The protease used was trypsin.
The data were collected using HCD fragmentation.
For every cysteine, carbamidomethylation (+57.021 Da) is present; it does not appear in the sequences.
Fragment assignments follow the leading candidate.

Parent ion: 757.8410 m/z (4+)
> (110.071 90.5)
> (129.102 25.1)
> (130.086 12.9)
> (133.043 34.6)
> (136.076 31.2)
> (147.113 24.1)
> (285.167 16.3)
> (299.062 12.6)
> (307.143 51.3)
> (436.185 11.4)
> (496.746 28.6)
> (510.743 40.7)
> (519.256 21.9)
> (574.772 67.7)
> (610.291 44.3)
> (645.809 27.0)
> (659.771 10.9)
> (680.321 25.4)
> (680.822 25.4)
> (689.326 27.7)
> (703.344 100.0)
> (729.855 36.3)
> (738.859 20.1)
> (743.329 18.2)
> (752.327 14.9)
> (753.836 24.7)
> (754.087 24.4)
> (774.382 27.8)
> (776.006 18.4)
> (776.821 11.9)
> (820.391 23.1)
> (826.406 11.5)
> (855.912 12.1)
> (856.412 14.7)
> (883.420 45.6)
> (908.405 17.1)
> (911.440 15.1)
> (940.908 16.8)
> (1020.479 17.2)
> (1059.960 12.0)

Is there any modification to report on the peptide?
No, nothing to report.

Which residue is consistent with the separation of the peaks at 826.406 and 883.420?
The difference is 57.014, which corresponds to glycine (G), residue mass 57.021.

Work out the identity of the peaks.
110.071 imm. H
129.102 y1-H2O+
130.086 y1-NH3+
133.043 imm. C(cam)
136.076 imm. Y
147.113 y1+
285.167 b2+
307.143 y2+
436.185 y3+
510.743 b9++
574.772 b10++
610.291 b11++
645.809 b12++
659.771 y11++
680.321 b13-H2O++
680.822 b13-H2O++ isotope
689.326 b13++
703.344 y6+
729.855 b14-H2O++
738.859 b14++
752.327 b20+++
774.382 y7+
776.006 b21+++
776.821 y13++
820.391 b15++
826.406 b7+
855.912 b16++
856.412 b16++ isotope
883.420 b8+
911.440 y8+
940.908 y17++
1020.479 b9+

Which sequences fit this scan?
1. RQPGQCVGHQAASVYASCCHAPGLECK: 99%

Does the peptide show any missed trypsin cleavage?
Number missed: 1, directly after R1.